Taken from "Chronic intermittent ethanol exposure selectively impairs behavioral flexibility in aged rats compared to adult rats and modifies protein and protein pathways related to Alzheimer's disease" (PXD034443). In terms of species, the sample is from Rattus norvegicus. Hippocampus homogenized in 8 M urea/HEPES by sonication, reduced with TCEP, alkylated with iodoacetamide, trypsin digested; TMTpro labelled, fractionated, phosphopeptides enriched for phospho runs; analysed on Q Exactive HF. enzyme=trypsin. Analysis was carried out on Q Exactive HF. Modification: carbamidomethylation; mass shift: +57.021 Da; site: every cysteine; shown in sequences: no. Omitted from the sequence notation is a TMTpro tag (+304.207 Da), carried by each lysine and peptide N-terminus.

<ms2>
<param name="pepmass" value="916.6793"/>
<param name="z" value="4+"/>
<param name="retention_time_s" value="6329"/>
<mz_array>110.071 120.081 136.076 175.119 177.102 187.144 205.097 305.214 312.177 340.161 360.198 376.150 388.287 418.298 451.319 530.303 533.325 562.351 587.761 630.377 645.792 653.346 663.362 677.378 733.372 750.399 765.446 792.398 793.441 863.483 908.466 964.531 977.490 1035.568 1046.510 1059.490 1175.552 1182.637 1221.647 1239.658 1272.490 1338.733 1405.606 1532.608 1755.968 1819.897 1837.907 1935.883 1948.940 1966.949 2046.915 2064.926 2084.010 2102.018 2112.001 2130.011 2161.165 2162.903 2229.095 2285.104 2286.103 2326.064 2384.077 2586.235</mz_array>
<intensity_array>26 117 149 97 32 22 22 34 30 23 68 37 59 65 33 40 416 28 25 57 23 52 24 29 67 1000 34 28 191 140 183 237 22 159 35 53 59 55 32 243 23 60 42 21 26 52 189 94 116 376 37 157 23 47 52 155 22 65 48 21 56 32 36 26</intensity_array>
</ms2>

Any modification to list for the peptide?
Yes, the peptide carries phosphorylation on S6 and phosphorylation on S7.

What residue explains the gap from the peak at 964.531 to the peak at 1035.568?
Delta = 71.037; match: alanine (A) (residue mass 71.037).

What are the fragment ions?
175.119 (y1 +R), 312.177 (y2 +H), 653.346 (y5 +NQV), 750.399 (y6 +P), 863.483 (y7 +L), 964.531 (y8 +T), 1035.568 (y9 +A), 1182.637 (y10 +F), 1239.658 (y11 +G), 1338.733 (y12 +V), 418.298 (b1 +L), 533.325 (b2 +D), 630.377 (b3 +P), 793.441 (b4 +Y), 908.466 (b5 +D), 2162.903 (b12), 733.372 (y6-NH3), 1221.647 (y11-H2O), 977.490 (b6-H3PO4), 1935.883 (b11-H3PO4), 2064.926 (b12-H3PO4), 2384.077 (b15-H3PO4), 765.446 (a4), 177.102 (GF-CO internal), 205.097 (GF internal), 340.161 (PNQ internal), 376.150 (DPY internal), 562.351 (KE internal), 663.362 (DDK internal), 677.378 (DKE internal), 110.071 (immonium H), 120.081 (immonium F), 136.076 (immonium Y), 305.214 (tag ion)

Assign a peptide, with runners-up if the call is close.
LDPYDS[Phospho]S[Phospho]EDDKEYVGFATLPNQVHR - 0.95

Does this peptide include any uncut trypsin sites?
Count: 1. Location: after K11.